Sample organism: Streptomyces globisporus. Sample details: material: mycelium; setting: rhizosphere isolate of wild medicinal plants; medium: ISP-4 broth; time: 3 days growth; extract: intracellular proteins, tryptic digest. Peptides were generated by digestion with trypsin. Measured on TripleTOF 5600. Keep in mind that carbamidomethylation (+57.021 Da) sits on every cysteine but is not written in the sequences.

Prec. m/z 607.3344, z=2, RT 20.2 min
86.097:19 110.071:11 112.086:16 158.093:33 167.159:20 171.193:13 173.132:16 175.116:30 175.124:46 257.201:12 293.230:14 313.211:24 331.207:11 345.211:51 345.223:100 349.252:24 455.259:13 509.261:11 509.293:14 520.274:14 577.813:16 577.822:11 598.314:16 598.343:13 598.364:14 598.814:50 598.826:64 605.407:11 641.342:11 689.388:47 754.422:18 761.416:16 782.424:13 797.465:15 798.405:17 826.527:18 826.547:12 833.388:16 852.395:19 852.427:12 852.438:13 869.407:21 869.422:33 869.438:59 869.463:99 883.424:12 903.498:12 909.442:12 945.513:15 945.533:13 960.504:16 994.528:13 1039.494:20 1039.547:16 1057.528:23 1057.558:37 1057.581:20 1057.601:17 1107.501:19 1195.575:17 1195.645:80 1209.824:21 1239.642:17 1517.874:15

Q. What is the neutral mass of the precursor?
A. In daltons, 1212.654, from (m/z − 1.00728) × 2.

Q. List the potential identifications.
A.
1. RPGSGVSLDGLR - 0.99

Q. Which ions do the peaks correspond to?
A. 345.223: y3+ | 598.826: precursor-NH3++ | 869.438: b9+ | 1057.558: y11+ | 158.093: y1-NH3+ | 175.116: y1+ | 86.097: immonium L/I | 754.422: b8+ | 960.504: y10+ | 112.086: immonium R-NH3 | 1039.547: b11+ | 520.274: b11++ | 909.442: b10-NH3+ | 903.498: y9+ | 852.427: b9-NH3+ | 641.342: b7+

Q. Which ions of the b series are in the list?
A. b7, b8, b9 and b11.